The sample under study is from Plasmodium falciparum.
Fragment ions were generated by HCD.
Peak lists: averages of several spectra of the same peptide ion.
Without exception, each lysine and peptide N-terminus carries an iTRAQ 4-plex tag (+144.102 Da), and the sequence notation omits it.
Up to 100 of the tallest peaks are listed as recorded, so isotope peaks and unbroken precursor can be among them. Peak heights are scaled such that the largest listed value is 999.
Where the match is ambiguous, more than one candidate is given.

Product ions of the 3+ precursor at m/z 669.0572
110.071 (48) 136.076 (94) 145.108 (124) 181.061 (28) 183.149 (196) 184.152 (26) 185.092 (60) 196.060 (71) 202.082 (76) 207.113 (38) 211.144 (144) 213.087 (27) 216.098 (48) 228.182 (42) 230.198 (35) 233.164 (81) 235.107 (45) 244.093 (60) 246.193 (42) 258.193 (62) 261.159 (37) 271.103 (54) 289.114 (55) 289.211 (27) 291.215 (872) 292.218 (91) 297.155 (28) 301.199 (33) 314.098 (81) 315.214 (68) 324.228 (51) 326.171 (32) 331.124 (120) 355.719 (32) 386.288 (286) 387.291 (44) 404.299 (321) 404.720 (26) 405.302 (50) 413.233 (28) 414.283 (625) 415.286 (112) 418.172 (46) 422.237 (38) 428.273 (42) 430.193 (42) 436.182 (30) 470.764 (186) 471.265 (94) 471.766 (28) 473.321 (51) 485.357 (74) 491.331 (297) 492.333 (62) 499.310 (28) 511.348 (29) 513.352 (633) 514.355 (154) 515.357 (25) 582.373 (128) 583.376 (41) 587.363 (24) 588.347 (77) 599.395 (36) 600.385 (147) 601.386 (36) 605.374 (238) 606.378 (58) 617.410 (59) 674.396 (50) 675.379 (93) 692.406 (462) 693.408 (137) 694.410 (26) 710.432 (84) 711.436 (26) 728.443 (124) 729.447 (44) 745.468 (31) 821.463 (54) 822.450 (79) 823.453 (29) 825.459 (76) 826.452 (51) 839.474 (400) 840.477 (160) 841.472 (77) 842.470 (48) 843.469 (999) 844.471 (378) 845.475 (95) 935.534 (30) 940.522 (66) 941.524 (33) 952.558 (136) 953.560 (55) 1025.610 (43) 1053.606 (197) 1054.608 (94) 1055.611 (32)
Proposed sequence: IGVVSQDPLLFSNSIK - secure, 99%
Chemical formula: C86[13C]6H153N21[15N]2O26; Calculated mass: 2004.1499 Da; Share of listed intensity explained: 89%; Bonds covered: 15 of 15; Taxon: Plasmodium falciparum; Stretches of unproven order: none
Fragment matches:
145.108 intact tag
183.149 int. PL-CO
184.152 int. PL-CO isotope
185.092 int. DP-CO
202.082 int. SN
207.113 int. FS-CO
211.144 int. PL
213.087 int. DP
216.098 int. SQ
230.198 a1
233.164 int. LF-CO
235.107 int. FS
244.093 int. QD
258.193 b1
261.159 int. LF
271.103 int. SNS-H2O
289.114 int. SNS
291.215 y1
292.218 y1 isotope
315.214 b2
324.228 int. PLL
326.171 int. DPL
331.124 int. SQD
386.288 a3
387.291 a3 isotope
404.299 y2
405.302 y2 isotope
414.283 b3
415.286 b3 isotope
430.193 int. VSQD
436.182 int. FSNS
473.321 y3-H2O
485.357 a4
491.331 y3
492.333 y3 isotope
513.352 b4
514.355 b4 isotope
515.357 b4 2nd isotope
582.373 b5-H2O
583.376 b5-H2O isotope
587.363 y4-H2O
588.347 y4-NH3
600.385 b5
601.386 b5 isotope
605.374 y4
606.378 y4 isotope
674.396 y5-H2O
675.379 y5-NH3
692.406 y5
693.408 y5 isotope
694.410 y5 2nd isotope
710.432 b6-H2O
711.436 b6-H2O isotope
728.443 b6
729.447 b6 isotope
821.463 y6-H2O
822.450 y6-NH3
823.453 y6-NH3 isotope
825.459 b7-H2O
826.452 b7-H2O isotope
839.474 y6
840.477 y6 isotope
841.472 y6 2nd isotope
842.470 y6 3rd isotope
843.469 b7
844.471 b7 isotope
845.475 b7 2nd isotope
935.534 y7-NH3
940.522 b8
941.524 b8 isotope
952.558 y7
953.560 y7 isotope
1025.610 a9
1053.606 b9
1054.608 b9 isotope
1055.611 b9 2nd isotope